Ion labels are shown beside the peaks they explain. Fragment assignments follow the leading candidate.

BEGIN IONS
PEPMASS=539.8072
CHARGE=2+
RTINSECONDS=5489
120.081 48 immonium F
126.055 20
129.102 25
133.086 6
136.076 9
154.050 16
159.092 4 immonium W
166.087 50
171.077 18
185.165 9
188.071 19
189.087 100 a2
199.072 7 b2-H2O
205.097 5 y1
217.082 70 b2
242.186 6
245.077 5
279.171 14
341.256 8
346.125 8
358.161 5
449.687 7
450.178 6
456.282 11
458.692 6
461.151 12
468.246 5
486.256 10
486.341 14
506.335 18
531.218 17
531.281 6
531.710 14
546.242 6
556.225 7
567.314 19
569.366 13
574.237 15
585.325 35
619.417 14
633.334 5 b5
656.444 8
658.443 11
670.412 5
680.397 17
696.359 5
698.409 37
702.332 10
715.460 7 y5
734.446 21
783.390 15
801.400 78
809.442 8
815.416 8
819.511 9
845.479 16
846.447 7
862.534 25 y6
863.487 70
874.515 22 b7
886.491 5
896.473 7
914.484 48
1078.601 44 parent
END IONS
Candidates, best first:
1. SEFLRIKW: firm
Modifications: none
Molecular formula: C52H79N13O12
Matched intensity: 29%
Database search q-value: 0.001
Taxon: Homo sapiens
Residues whose order the peaks leave open: S1-E2, L4-R5, I6-K7
Likely co-fragmented peptide: SEEDLKVLF, charge 2, m/z 540.29; its peaks: 166.087 [y1], 279.171 [y2], 346.125 [b3], 461.151 [b4], 506.335 [y4], 574.237 [b5], 619.417 [y5], 702.332 [b6], 734.446 [y6], 801.400 [b7], 863.487 [y7], 914.484 [b8]

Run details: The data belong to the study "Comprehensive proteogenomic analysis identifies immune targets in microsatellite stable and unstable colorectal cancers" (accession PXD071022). organism=Homo sapiens. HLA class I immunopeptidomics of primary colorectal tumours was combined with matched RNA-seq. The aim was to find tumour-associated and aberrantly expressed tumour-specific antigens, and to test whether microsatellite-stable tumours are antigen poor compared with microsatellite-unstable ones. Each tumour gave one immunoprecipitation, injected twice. Sample details: material: primary tumor tissue (colon); clinical group: colorectal signet ring cell carcinoma; extract: HLA class I peptides (W6/32 immunoprecipitation). The experiment did not involve protease digestion of the sample. Mass spectrometer used: Orbitrap Ascend.